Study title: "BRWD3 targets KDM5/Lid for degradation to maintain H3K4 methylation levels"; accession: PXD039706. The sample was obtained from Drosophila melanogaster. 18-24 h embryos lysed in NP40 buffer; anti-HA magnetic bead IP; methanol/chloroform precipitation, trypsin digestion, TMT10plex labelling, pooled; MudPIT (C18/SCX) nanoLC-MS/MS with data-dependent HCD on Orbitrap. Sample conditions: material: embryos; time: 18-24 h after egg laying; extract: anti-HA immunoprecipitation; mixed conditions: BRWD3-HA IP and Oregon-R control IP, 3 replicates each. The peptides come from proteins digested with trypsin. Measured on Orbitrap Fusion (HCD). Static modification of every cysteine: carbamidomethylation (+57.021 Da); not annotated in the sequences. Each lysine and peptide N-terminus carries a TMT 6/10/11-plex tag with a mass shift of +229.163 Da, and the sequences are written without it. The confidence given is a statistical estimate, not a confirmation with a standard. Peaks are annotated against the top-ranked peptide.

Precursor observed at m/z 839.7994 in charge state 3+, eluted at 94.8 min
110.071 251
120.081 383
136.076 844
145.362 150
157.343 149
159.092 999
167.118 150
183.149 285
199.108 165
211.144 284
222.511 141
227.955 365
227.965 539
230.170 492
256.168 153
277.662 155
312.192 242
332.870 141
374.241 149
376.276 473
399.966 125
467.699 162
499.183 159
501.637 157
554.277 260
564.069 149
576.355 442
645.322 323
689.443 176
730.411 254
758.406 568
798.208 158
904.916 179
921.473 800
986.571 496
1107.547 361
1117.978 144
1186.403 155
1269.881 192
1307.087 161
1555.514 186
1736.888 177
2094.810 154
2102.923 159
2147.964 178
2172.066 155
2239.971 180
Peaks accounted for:
| m/z | ion |
|---|---|
| 376.276 | y1 |
| 576.355 | y3 |
| 689.443 | y4 |
| 986.571 | y7 |
| 645.322 | b4 |
| 758.406 | b5 |
| 921.473 | b6 |
| 1107.547 | b7 |
| 730.411 | a5 |
| 183.149 | int(LP-28) |
| 199.108 | int(TP) |
| 211.144 | int(LP) |
| 312.192 | int(PLT) |
| 136.076 | imm. Y |
| 159.092 | imm. W |
| 230.170 | intact tag |
Match: GTPCIYWLPLTPEAIAEK
Assignment confidence: fairly high
Elemental formula: C112[13C]8H187N23[15N]2O31S | Calculated monoisotopic mass: 2516.3755 Da | Precursor error: +0.4 ppm | Share of listed intensity explained: 55% | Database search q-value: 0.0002 | Organism: Drosophila melanogaster | Neutral mass: 2516.376 Da | Residues the ladder does not order: G1-C4, L8-T11, P12-A14, A16-E17